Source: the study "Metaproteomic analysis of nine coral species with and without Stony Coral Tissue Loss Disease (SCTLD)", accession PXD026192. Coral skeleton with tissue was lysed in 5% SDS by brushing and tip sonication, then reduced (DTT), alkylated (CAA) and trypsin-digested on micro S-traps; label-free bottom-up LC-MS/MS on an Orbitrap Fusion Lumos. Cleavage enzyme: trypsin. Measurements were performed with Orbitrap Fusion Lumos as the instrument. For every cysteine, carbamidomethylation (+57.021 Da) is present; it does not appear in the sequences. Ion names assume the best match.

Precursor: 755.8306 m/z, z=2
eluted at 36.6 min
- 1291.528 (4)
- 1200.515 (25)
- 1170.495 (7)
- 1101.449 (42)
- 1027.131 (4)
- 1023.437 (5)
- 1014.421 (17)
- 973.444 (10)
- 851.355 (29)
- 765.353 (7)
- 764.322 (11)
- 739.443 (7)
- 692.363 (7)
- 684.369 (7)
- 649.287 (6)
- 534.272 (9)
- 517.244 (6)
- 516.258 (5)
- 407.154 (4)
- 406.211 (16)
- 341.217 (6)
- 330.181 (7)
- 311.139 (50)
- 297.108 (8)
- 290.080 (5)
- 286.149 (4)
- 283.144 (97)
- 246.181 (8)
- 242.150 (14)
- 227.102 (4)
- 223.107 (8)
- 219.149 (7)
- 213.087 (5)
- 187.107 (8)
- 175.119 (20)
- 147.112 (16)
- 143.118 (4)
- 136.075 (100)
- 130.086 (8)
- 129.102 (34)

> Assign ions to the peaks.
147.112 [y(1) +K]; 246.181 [y(2) +V]; 406.211 [y(3) +C]; 534.272 [y(4) +Q]; 764.322 [y(6) +DD]; 851.355 [y(7) +S]; 1014.421 [y(8) +Y]; 1101.449 [y(9) +S]; 1200.515 [y(10) +V]; 311.139 [b(2) +YF]; 129.102 [y(1)-H2O]; 130.086 [y(1)-NH3]; 516.258 [y(4)-H2O]; 517.244 [y(4)-NH3]; 283.144 [a(2)]; 187.107 [internal-VS]; 136.075 [immonium Y]

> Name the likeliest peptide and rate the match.
  YFVSYSDDQCVK (0.99)

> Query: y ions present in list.
y1, y2, y3, y4, y6, y7, y8, y9 and y10.

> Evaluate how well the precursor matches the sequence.
The m/z should be 755.8296 in theory, so the error is +1.4 ppm.

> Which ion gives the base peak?
Ion immonium Y is the peak at m/z 136.075: the immonium ion of tyrosine.

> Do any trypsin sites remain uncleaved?
Missed cleavages: none.